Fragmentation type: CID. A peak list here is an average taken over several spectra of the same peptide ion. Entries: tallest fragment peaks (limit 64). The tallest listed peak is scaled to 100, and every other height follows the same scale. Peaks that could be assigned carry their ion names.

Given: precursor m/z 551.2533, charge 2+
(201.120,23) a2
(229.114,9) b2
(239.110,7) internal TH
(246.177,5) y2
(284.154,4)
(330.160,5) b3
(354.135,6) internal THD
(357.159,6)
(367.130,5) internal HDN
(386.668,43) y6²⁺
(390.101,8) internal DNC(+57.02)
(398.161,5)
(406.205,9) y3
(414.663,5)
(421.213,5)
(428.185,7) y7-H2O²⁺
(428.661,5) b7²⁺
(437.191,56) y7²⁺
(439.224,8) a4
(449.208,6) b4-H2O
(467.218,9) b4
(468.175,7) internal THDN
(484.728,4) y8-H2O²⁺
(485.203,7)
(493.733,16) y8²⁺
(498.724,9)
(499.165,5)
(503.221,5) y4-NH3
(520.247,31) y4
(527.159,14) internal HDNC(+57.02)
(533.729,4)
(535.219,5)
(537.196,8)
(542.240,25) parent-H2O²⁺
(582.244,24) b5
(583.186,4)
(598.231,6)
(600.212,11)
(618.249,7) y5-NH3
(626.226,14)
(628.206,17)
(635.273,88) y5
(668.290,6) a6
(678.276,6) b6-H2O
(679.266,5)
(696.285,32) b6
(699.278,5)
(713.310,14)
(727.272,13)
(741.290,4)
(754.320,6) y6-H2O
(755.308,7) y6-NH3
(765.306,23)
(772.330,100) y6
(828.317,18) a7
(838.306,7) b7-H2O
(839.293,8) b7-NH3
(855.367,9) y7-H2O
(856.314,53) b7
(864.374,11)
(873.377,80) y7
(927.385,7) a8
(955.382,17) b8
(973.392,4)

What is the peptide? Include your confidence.
DLTHDNC(+57.02)VK, very high, 99%

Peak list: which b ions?
b2, b3, b4, b5, b6, b7 and b8.